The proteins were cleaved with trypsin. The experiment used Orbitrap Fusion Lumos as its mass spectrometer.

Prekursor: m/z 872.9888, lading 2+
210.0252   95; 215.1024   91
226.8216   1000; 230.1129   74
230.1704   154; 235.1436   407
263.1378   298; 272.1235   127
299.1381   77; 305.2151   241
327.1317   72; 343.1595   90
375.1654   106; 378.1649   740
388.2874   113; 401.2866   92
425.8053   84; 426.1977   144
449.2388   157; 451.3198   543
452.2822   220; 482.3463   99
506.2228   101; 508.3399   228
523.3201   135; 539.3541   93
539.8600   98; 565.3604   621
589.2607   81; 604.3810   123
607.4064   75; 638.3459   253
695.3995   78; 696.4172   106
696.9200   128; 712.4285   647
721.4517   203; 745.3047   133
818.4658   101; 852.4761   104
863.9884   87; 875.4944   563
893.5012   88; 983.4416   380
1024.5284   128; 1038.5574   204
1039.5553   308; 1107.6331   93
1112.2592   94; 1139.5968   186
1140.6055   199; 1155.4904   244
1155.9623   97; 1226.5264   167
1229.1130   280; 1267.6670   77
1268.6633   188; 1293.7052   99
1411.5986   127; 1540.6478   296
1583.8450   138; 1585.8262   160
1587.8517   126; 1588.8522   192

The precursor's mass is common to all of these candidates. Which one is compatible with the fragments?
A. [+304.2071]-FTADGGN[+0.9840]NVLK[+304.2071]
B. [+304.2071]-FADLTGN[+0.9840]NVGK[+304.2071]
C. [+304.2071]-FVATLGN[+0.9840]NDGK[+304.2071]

Final answer: B, [+304.2071]-FADLTGN[+0.9840]NVGK[+304.2071]. Matched b and y ions stand at 3 for A, 12 for B and 4 for C.

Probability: 0.95
Fragment ions: 451.3198 y1, 638.3459 b3, 305.2151 intact tag, 508.3399 y2, 452.2822 b1, 721.4517 y4, 523.3201 b2, 1024.5284 b7, 852.4761 b5, 1293.7052 y10, 1107.6331 y8, 893.5012 y6, 863.9884 precursor-H2O²⁺, 607.4064 y3